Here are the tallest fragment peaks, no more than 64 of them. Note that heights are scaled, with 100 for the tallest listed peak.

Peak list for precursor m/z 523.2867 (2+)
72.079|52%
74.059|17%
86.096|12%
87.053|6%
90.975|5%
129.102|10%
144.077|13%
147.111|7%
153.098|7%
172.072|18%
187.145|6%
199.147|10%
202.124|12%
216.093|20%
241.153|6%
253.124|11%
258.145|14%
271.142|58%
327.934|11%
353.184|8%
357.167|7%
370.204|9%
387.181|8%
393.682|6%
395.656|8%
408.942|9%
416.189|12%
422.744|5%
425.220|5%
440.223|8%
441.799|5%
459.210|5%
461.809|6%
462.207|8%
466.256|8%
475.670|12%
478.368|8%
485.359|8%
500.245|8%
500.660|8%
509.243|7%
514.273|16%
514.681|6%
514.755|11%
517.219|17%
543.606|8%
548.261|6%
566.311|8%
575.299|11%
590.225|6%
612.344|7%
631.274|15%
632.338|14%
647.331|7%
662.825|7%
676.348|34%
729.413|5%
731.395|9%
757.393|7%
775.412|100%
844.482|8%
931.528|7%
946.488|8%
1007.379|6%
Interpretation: NGVVTLEEGK (0.90)
Formula: C44H76N12O17
Matched intensity: 49%
Backbone bonds with an ion: 6 of 9
Neutral mass: 1044.559 Da
Stretches of unproven order: L6-G9
Peaks accounted for: immonium V at 72.079, immonium T at 74.059, immonium L/I at 86.096, y1-H2O at 129.102, a2 at 144.077, y1 at 147.111, b2 at 172.072, b3 at 271.142, b4-NH3 at 353.184, b4 at 370.204, y9^2 at 466.256, p-H2O^2 at 514.273, y5 at 575.299, y6 at 676.348, y7 at 775.412, y9 at 931.528

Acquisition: This sample is of Morus alba origin. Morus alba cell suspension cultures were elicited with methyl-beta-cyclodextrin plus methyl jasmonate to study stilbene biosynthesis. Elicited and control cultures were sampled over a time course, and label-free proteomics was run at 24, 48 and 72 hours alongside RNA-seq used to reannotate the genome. Conditions of this sample: material: suspension culture cells; extract: total protein, phenol extraction, tryptic digest; time: 72 h. The protein sample was treated with trypsin for digestion. The spectra come from 6550 iFunnel Q-TOF LC/MS, and fragmentation was by CID.